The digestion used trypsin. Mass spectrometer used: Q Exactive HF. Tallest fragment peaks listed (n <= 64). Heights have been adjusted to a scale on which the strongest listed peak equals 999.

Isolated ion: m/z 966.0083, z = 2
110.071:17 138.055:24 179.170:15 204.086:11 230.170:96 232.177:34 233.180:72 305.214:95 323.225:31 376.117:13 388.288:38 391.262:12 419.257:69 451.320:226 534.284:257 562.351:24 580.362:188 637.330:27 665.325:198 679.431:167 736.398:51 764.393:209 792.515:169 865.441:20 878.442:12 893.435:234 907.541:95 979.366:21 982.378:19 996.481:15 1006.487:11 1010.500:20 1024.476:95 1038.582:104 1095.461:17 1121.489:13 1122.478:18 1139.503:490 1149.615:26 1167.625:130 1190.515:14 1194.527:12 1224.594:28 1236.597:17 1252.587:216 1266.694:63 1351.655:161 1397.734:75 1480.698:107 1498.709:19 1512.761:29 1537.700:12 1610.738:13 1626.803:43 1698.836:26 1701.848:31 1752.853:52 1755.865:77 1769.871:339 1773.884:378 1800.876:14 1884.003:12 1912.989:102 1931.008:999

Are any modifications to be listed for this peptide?
Yes; a TMTpro tag on the N-terminus and a TMTpro tag on K11.

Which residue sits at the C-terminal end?
Lysine, K.

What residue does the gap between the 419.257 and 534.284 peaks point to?
The peaks are 115.027 apart, matching aspartate (D) with residue mass 115.027.

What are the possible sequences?
[+304.2071]-NDMVEMDIVEK[+304.2071]
Estimated confidence: 99%

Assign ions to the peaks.
intact tag: 305.214
EMD internal: 376.117
a1: 391.262
b1: 419.257
y1: 451.320
b2: 534.284
y2-H2O: 562.351
y2: 580.362
a3: 637.330
b3: 665.325
y3: 679.431
a4: 736.398
b4: 764.393
y4: 792.515
a5: 865.441
b5: 893.435
y5: 907.541
a6: 996.481
b6: 1024.476
y6: 1038.582
b7-H2O: 1121.489
b7-NH3: 1122.478
b7: 1139.503
y7-H2O: 1149.615
y7: 1167.625
a8: 1224.594
b8: 1252.587
y8: 1266.694
b9: 1351.655
y9: 1397.734
b10: 1480.698
y10: 1512.761
precursor: 1931.008

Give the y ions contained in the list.
y1, y2, y3, y4, y5, y6, y7, y8, y9 and y10.